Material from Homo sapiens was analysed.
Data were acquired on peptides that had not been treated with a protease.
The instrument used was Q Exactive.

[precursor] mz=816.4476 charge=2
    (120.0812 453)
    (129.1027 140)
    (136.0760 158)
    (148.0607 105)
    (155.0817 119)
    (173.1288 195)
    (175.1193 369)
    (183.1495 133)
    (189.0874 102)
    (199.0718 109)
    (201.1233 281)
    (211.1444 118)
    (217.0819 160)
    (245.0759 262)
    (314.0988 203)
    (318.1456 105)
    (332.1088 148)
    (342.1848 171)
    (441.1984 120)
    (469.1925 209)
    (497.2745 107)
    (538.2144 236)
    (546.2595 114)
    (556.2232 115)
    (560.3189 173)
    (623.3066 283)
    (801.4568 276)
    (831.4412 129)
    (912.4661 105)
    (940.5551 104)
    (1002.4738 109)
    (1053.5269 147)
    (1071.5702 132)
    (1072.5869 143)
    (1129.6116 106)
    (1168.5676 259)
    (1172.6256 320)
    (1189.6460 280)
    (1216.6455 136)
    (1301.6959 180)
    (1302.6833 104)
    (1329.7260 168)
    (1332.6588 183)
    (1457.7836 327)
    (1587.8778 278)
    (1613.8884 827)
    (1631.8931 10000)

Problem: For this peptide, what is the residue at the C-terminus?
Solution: It is arginine (R).

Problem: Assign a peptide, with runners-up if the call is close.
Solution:
* LSLETMRQLGSLQR (confidence 99%)

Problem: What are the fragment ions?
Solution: a2 (173.1288), y1 (175.1193), b2 (201.1233), y5 (560.3189), y7 (801.4568), b7 (831.4412), y9-17 (1071.5702), b9 (1072.5869), b10 (1129.6116), y10-17 (1172.6256), y10 (1189.6460), b11 (1216.6455), b12 (1329.7260), b13 (1457.7836), parent (1631.8931)

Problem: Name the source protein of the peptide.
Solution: Ameloblastin (AMBN, Q9NP70), residues 42 to 55.

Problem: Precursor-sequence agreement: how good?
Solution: -1.1 ppm, based on a calculated m/z of 816.4485.